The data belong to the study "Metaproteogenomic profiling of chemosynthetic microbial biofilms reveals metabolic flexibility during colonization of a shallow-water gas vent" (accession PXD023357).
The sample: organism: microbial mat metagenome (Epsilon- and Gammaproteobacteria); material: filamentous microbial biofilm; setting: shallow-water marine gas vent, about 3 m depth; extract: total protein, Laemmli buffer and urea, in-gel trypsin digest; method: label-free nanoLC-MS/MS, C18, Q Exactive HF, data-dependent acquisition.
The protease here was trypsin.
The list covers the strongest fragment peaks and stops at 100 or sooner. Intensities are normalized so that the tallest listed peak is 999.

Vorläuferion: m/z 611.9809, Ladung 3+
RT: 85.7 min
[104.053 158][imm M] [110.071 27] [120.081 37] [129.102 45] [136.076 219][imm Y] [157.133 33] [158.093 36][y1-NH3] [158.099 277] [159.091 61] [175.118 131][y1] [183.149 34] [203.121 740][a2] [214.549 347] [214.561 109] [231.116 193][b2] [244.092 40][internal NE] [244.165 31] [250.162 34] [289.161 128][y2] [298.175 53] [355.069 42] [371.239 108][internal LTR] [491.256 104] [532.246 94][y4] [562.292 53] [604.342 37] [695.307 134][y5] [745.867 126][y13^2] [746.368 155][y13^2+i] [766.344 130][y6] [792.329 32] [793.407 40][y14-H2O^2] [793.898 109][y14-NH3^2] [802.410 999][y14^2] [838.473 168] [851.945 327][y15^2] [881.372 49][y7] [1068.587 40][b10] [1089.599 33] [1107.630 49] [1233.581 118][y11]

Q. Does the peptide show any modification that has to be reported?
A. No, none to report.

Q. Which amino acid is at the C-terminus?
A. Arginine, symbol R.

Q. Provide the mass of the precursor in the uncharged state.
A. Applying (m/z − 1.00728) × 3 yields 1832.921 Da.

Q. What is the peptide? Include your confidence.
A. MVLTRPIAADAYNENR, probability 99%

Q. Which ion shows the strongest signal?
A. m/z: 802.410 | Ion: y14^2 | Description: the last 14 residues (LTRPIAADAYNENR), charge 2+

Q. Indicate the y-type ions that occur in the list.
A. y1, y2, y4, y5, y6, y7, y11, y13, y14 and y15.